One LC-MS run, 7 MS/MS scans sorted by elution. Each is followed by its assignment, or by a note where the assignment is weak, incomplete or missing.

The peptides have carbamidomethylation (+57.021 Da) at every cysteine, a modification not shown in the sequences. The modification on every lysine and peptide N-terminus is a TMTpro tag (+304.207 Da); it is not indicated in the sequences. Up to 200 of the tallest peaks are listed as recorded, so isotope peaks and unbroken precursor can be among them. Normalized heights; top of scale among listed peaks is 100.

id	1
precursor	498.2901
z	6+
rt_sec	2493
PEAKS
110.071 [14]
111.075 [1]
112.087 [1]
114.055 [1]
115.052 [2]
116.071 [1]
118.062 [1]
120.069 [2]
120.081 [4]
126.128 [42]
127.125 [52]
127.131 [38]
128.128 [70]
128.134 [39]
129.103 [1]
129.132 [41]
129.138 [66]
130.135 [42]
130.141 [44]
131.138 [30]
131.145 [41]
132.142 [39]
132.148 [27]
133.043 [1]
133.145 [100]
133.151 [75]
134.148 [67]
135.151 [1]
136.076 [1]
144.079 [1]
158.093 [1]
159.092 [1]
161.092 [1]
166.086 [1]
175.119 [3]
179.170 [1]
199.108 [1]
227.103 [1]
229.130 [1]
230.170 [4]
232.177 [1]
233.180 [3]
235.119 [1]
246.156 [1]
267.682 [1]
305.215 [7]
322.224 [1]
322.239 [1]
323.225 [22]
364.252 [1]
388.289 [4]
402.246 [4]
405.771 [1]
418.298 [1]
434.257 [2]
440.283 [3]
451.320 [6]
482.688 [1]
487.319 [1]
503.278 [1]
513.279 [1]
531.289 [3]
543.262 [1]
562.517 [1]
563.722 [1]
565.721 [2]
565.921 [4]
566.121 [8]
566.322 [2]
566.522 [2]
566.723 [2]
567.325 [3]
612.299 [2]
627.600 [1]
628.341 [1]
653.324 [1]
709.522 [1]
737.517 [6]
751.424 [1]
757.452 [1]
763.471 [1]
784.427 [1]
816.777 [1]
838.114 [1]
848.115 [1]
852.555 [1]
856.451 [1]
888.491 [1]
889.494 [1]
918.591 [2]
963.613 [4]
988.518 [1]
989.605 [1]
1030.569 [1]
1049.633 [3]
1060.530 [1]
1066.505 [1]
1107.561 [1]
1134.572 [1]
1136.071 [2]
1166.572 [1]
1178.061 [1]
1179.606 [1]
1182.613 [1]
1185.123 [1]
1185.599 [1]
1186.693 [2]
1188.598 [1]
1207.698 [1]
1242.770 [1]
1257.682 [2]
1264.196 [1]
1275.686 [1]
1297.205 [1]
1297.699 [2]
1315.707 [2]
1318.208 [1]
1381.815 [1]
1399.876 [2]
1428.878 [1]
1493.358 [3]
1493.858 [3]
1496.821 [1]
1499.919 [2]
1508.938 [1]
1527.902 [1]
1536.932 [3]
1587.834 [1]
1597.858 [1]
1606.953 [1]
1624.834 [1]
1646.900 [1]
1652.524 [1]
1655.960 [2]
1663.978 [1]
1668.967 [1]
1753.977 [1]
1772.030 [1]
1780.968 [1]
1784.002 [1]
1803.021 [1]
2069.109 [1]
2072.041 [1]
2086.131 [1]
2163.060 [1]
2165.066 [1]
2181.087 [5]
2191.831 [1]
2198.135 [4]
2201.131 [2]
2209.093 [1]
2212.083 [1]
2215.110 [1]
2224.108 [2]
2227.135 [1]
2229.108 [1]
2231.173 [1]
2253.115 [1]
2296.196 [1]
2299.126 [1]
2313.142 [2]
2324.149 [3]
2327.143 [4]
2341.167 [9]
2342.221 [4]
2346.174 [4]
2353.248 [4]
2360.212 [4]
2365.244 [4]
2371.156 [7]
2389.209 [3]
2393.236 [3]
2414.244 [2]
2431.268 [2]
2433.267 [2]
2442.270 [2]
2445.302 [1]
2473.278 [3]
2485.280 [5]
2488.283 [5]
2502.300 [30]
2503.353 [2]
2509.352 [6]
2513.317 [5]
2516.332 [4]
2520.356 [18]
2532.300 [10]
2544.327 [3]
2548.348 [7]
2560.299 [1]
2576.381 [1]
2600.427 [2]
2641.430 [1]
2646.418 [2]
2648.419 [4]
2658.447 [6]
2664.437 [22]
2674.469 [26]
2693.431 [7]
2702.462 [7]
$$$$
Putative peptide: not identified

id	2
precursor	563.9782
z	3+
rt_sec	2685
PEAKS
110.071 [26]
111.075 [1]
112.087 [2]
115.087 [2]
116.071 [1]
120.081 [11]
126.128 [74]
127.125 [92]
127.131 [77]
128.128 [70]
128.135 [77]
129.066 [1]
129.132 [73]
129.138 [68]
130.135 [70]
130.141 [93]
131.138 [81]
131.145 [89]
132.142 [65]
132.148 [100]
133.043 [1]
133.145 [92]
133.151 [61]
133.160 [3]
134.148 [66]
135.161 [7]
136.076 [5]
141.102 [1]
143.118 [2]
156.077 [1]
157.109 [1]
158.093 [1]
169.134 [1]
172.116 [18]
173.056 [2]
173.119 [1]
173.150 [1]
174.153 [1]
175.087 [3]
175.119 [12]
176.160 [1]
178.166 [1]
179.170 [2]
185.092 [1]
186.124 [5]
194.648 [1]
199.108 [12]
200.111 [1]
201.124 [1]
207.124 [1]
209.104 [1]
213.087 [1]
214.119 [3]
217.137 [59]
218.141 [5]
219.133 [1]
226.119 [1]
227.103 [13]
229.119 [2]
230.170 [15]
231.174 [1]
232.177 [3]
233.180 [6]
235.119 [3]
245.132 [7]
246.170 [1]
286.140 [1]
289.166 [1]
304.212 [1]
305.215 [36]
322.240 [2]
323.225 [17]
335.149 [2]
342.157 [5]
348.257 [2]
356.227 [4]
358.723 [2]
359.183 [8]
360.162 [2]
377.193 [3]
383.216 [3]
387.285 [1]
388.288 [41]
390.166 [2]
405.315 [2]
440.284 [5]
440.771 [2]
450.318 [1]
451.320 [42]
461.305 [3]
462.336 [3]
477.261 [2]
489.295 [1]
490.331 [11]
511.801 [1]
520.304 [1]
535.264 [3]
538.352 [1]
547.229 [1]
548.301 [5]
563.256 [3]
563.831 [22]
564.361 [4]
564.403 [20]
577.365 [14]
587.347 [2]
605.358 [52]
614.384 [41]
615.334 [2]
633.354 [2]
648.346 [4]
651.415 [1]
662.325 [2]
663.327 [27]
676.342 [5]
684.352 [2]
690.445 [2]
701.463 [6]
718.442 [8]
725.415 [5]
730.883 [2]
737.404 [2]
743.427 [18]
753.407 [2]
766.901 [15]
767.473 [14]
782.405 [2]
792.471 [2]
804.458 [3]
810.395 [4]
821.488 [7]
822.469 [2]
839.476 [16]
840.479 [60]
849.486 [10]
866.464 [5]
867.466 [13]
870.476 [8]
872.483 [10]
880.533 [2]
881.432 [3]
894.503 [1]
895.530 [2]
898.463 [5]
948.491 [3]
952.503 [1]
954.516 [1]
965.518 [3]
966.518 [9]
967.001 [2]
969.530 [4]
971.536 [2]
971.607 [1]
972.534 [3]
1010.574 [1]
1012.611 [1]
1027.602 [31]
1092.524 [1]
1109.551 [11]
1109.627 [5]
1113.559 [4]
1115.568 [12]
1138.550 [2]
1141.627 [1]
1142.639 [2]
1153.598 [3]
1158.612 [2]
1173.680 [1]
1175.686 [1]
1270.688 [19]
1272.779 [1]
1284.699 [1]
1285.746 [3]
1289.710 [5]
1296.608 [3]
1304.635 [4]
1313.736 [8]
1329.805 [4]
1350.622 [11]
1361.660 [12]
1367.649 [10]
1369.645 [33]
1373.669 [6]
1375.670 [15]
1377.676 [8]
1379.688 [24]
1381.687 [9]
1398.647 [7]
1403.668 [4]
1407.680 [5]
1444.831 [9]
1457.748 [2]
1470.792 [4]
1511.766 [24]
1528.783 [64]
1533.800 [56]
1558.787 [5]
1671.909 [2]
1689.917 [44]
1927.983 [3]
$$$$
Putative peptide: no peptide assigned

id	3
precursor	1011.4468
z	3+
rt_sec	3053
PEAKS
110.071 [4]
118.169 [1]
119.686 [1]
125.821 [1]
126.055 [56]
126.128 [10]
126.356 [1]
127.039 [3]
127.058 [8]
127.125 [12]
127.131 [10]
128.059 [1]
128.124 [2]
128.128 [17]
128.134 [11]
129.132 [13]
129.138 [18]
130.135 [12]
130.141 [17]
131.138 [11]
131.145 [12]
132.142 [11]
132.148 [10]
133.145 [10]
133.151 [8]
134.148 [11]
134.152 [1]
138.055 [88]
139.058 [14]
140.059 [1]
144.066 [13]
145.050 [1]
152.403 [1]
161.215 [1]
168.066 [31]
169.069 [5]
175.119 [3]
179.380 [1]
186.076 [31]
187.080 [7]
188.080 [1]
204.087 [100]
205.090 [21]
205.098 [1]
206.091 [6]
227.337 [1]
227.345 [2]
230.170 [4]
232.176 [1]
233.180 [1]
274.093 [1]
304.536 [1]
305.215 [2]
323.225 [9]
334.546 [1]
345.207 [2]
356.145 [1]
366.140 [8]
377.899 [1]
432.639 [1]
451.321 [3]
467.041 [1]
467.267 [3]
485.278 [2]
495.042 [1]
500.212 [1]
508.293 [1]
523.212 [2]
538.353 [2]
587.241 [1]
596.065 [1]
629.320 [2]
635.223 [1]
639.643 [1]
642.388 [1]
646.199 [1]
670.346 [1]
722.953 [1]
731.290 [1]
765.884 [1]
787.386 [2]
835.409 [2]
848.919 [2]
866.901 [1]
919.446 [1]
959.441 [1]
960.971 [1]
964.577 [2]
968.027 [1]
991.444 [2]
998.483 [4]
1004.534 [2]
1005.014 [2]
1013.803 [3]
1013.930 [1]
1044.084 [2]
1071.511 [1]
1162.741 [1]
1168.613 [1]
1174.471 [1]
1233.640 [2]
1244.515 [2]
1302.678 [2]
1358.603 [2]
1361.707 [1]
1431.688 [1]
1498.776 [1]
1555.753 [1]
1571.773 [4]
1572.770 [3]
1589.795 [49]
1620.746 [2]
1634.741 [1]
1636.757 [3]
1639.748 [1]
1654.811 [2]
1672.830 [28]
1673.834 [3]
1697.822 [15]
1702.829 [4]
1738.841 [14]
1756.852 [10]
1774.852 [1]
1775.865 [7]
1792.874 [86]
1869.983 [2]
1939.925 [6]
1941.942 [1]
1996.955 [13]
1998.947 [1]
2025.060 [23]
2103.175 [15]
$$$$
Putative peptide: no reliable match

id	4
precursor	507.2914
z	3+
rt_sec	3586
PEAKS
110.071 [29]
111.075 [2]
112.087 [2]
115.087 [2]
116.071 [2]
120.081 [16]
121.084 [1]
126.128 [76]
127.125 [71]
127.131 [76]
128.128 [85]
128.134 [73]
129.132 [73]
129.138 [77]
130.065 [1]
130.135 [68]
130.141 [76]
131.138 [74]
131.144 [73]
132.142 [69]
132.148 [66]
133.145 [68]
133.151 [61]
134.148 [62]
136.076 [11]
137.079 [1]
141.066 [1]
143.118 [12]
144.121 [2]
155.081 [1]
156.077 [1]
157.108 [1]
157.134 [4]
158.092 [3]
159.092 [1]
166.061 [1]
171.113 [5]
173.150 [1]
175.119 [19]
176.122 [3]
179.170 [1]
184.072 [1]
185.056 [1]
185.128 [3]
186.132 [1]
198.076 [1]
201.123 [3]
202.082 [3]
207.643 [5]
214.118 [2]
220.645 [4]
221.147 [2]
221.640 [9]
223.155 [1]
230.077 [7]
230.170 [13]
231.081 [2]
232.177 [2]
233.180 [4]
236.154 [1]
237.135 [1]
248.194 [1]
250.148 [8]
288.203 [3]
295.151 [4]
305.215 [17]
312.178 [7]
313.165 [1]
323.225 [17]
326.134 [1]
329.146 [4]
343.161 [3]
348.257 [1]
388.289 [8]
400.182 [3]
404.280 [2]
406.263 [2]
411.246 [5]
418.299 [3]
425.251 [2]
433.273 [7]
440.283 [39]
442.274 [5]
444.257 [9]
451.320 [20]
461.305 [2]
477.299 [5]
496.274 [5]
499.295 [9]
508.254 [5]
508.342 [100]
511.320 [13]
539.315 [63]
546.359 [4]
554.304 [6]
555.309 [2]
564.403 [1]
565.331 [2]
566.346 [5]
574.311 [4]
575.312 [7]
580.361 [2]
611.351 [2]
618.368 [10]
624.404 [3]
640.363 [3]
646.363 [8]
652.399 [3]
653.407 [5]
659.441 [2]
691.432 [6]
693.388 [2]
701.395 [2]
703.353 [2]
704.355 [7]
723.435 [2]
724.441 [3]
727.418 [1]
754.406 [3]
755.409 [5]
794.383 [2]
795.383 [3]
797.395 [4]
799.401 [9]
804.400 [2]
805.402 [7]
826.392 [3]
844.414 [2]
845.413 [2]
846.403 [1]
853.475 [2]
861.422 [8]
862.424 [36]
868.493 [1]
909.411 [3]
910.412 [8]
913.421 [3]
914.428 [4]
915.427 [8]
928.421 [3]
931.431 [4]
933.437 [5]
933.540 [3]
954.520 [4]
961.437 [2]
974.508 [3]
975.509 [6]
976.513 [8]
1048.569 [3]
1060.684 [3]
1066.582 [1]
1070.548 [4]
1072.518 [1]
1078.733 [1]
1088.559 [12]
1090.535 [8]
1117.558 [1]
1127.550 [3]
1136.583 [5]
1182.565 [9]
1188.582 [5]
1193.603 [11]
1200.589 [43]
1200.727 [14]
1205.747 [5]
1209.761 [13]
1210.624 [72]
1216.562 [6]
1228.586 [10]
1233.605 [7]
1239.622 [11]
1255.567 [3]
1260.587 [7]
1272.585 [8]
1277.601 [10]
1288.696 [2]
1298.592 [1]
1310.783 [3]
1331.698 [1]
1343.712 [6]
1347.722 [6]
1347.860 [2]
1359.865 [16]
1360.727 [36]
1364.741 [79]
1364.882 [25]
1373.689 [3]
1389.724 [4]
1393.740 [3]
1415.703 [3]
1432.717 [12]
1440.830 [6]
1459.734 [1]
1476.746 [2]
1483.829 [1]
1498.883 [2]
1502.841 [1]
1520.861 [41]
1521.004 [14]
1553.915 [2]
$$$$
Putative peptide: unknown
A peptide near this m/z would explain some peaks: YAIAVNDLGTEYVHR (4+, m/z 507.02): y1 175.119, y2 312.178, y3 411.246, b2 539.315, y4 574.311, b3 652.399, y5 703.353, b4 723.435, y6 804.400, y7 861.422, y8 974.508, y12 1373.689

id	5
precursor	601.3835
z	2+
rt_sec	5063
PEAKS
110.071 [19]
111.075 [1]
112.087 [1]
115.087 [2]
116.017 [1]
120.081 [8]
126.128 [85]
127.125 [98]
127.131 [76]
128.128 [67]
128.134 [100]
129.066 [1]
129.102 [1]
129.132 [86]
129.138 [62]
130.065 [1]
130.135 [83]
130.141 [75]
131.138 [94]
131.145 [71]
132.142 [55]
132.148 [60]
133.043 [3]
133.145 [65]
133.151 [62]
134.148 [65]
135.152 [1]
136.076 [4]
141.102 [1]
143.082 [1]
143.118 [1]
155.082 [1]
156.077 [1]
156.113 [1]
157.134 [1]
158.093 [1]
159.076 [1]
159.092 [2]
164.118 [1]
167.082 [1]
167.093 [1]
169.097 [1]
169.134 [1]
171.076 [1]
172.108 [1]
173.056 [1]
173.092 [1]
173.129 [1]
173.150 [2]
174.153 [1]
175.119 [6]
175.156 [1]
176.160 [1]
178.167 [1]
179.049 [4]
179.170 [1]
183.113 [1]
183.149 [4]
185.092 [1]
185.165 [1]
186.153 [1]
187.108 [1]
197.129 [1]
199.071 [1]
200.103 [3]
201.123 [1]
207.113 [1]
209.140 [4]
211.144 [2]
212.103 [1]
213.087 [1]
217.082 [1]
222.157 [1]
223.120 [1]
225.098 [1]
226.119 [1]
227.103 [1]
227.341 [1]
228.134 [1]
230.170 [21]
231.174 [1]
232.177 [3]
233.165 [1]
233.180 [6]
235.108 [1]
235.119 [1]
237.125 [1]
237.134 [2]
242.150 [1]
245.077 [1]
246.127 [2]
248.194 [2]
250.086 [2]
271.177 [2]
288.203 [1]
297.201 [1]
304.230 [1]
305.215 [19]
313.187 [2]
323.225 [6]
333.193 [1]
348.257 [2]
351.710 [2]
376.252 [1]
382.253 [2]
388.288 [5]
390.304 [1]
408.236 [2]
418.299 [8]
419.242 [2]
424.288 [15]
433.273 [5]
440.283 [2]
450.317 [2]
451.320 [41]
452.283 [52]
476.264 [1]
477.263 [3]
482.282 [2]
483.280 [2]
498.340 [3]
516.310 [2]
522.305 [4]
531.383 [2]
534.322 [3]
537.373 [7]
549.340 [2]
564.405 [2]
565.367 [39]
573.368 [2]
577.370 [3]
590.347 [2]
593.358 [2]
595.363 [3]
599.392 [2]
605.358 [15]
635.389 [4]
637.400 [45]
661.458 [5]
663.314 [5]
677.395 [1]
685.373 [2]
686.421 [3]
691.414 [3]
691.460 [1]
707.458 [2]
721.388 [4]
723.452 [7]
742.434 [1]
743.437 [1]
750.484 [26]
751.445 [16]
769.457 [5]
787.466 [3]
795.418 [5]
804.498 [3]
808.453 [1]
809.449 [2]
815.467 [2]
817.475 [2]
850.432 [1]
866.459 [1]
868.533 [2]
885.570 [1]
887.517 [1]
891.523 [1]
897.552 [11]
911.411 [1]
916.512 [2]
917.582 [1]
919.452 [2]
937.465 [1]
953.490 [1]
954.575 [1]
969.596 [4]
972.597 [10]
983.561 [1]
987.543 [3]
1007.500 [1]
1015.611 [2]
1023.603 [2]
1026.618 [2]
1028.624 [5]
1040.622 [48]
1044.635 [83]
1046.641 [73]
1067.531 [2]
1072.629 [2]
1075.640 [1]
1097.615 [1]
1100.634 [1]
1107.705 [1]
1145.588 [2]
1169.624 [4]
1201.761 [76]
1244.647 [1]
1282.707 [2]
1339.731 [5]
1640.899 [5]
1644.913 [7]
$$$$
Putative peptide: no reliable match

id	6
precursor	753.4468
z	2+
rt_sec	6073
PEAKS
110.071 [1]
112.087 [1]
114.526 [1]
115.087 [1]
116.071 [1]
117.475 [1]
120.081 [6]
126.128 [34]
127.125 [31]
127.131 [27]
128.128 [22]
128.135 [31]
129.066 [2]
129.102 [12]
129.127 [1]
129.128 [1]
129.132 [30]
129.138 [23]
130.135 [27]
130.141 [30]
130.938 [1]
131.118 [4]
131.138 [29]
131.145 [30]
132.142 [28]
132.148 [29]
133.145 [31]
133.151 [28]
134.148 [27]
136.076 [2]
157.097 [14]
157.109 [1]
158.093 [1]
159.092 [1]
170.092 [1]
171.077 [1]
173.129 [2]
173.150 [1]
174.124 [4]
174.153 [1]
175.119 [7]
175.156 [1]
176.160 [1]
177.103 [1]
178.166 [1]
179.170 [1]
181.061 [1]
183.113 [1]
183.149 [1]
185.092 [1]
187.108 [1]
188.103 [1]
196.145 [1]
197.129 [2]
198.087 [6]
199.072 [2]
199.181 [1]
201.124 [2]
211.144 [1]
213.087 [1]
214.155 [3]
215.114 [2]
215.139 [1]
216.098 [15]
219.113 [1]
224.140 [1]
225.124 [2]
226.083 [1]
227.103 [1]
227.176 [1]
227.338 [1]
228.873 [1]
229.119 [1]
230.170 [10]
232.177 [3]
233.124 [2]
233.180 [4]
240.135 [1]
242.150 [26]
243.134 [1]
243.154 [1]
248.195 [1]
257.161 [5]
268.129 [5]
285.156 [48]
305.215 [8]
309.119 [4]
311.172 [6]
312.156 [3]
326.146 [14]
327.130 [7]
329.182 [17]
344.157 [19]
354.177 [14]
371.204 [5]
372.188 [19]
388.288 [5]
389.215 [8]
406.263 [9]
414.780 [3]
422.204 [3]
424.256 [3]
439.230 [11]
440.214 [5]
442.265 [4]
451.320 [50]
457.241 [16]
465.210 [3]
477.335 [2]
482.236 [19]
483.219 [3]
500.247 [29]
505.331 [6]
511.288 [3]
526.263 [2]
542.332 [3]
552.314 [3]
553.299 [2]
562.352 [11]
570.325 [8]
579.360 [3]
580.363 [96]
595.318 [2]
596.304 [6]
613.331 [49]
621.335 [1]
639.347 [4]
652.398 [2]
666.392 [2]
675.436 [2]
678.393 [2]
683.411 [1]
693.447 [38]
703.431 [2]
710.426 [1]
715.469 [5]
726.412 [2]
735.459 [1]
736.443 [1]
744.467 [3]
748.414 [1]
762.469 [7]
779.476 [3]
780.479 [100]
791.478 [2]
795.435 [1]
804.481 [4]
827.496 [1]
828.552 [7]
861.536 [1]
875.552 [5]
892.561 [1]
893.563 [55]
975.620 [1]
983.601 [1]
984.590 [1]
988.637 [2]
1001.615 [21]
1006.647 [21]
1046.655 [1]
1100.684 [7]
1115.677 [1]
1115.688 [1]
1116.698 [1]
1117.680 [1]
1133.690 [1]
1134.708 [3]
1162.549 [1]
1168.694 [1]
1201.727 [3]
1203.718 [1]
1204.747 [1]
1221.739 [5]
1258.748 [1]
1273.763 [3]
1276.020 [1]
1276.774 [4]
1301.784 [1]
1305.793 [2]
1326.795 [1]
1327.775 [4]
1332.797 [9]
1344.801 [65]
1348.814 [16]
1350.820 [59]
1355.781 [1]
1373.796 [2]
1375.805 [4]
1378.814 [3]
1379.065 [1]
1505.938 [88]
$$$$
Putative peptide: no reliable match
A peptide near this m/z would explain some peaks: TVPLLFASVVR (2+, m/z 753.47): y1 175.119, b2 505.331, y6 678.393, b4 715.469, y7 791.478, b5 828.552, b6 975.620, y9 1001.615, b7 1046.655, y10 1100.684, b8 1133.690

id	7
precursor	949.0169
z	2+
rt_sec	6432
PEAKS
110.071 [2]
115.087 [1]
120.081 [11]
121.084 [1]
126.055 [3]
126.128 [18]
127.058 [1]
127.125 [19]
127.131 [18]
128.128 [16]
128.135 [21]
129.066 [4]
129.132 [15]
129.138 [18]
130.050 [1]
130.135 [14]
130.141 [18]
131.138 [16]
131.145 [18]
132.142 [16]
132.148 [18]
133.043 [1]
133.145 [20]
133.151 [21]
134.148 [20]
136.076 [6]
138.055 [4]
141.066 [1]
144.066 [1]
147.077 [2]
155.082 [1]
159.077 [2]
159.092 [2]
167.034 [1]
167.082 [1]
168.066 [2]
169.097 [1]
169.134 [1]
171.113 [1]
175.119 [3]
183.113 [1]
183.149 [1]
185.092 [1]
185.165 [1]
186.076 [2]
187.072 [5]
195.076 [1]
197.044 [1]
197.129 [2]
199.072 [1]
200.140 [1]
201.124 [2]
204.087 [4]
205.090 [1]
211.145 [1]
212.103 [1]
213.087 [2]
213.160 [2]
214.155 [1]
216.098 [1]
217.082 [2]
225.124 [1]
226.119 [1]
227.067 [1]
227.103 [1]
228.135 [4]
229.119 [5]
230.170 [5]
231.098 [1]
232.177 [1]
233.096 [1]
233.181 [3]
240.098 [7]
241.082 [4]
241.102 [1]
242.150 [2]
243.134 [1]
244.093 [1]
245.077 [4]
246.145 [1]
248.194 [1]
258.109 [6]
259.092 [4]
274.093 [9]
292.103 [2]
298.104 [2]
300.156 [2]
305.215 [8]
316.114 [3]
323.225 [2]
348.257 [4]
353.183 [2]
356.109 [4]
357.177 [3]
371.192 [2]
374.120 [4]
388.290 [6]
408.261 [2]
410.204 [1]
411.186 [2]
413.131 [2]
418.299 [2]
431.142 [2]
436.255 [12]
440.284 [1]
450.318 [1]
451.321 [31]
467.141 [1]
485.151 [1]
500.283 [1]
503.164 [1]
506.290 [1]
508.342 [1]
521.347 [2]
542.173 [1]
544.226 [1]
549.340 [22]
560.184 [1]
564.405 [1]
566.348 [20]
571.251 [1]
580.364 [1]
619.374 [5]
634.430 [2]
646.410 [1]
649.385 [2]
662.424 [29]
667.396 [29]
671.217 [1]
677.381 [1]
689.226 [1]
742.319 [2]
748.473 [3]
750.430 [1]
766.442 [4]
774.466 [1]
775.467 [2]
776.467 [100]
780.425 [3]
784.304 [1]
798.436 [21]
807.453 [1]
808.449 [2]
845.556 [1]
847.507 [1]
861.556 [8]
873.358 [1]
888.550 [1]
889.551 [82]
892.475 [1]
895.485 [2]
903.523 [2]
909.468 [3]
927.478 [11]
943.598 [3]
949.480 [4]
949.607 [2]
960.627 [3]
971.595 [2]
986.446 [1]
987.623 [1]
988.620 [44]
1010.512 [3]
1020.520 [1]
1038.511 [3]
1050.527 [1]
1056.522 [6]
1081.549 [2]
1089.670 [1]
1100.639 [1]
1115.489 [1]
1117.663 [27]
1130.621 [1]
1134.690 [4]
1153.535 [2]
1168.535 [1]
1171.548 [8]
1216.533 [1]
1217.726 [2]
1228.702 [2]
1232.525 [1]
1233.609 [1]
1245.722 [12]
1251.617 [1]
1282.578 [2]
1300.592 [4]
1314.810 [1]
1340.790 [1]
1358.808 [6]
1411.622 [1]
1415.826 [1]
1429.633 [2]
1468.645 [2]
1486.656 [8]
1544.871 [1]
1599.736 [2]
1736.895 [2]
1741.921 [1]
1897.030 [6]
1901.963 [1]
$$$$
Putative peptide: not identified

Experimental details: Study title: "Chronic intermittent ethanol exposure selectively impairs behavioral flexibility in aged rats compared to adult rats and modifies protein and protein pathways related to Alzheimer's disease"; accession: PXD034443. Species: Rattus norvegicus. Recorded for this sample: material: hippocampus; time: young adult (8 weeks old at start); tmt mix: ethanol gavage and water gavage rats; fraction: 2. Digestion of the proteins employed trypsin. Mass spectrometer: Q Exactive HF.